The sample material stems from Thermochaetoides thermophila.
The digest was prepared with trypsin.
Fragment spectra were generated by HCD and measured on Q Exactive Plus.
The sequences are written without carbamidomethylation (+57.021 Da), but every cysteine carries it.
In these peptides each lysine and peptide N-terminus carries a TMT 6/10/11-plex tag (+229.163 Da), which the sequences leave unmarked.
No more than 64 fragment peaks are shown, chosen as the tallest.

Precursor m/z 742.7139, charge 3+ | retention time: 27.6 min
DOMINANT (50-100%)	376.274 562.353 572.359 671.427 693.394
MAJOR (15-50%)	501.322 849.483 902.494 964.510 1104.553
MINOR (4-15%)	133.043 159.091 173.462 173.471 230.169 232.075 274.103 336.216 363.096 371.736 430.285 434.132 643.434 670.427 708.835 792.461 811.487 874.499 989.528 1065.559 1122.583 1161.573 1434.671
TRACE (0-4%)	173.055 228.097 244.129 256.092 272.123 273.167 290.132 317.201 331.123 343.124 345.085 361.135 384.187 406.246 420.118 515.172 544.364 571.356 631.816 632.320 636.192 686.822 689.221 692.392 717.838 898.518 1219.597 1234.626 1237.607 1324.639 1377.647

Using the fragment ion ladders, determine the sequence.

Charge 3+ and m/z 742.7139 put the neutral mass of the precursor at 2225.120 Da.

y-ion series, C-terminus onward, starting at 19.018 (water plus a proton):
y1 376.274: +357.256 = K(+229.16)
y2 562.353: +186.079 = W
y3 693.394: +131.041 = M
y4 792.461: +99.067 = V
y5 849.483: +57.022 = G
y6 964.510: +115.027 = a gap consistent with D
y7 1065.559: +101.049 = T
y8 1122.583: +57.024 = G
y9 1237.607: +115.024 = D
y10 1324.639: +87.032 = S
Gap between the last y ion and the whole peptide (MH+): 901.49 = a stretch that the mass alone does not identify

b series (read from the N-terminus; start 1.007, a proton):
b1 317.201: +316.194 = S with the terminal +229.16
b2 430.285: +113.084 = L/I
b3 501.322: +71.037 = A
b4 572.359: +71.037 = A
b5 671.427: +99.068 = V
b7 902.494: +231.067 = a gap (could be A + C(+57.02), in either order)
b8 989.528: +87.034 = S
b9 1104.553: +115.025 = D
b10 1161.573: +57.020 = G
b12 1377.647: +216.074 = a gap (could be D + T, or E + S, in either order)
b13 1434.671: +57.024 = G

Partial sequence: SLAAV{231.067}SDGT{115.027}GVMWK. L is written for L/I.

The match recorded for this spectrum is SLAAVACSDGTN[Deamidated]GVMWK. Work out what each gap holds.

231.067: AC[Carbamidomethyl], 231.068 by calculation
115.027: N[Deamidated], 115.027 by calculation
The whole peptide comes to 2225.123 Da, against 2225.120 measured.

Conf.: 0.99
Fragment assignments: 376.274 [y1], 562.353 [y2], 693.394 [y3], 792.461 [y4], 849.483 [y5], 964.510 [y6], 1065.559 [y7], 1122.583 [y8], 1237.607 [y9], 1324.639 [y10], 317.201 [b1], 430.285 [b2], 501.322 [b3], 572.359 [b4], 671.427 [b5], 902.494 [b7], 989.528 [b8], 1104.553 [b9], 1161.573 [b10], 1377.647 [b12], 1434.671 [b13], 273.167 [y2-17^2+], 1219.597 [y9-18], 544.364 [a4], 643.434 [a5], 874.499 [a7], 173.055 [DG internal], 232.075 [AC internal], 256.092 [DGT-18 internal], 272.123 [N[Deamidated]GV internal], 274.103 [DGT internal], 331.123 [GTN[Deamidated]G internal], 345.085 [CSD-18 internal], 361.135 [SDGT internal], 363.096 [CSD internal], 420.118 [CSDG internal], 434.132 [ACSD internal], 133.043 [C(cam) immonium], 159.091 [W immonium], 230.169 [tag ion]